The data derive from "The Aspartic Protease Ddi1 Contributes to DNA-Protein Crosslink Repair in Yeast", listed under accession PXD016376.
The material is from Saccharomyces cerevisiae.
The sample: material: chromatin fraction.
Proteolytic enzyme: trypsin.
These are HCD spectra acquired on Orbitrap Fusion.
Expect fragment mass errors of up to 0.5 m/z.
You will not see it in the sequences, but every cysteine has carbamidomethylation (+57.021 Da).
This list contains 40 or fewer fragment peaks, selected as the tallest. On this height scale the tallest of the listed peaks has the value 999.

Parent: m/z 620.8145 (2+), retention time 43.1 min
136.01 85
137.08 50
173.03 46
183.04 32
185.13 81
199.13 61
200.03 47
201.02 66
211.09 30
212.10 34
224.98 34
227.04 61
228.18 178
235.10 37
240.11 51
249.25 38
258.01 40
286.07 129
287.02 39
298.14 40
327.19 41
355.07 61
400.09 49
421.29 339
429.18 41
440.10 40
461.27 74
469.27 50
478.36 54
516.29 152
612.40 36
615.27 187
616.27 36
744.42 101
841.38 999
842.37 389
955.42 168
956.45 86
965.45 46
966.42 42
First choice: GDINPEVSMIR[Label:13C(6)15N(4)]
Posterior probability: 99%
Modified residues: a heavy SILAC label on R11
Molecular formula: C45[13C]6H87N11[15N]4O18S
Monoisotopic mass: 1239.6157 Da
Mass error: -1.0 ppm
Bond coverage: 9 of 10
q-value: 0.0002
Protein: DNA-directed RNA polymerase II subunit RPB2 (RPB2, P08518)
Residues: 607-617
Order not fixed by the main ion series: G1-D2
Explained peaks: {"185.13": "y1", "298.14": "y2", "429.18": "y3", "516.29": "y4", "615.27": "y5", "744.42": "y6", "841.38": "y7", "421.29": "y7^2", "955.42": "y8", "478.36": "y8^2", "173.03": "b2", "286.07": "b3", "400.09": "b4", "258.01": "a3", "616.27": "y5 iso1", "842.37": "y7 iso1", "956.45": "y8 iso1"}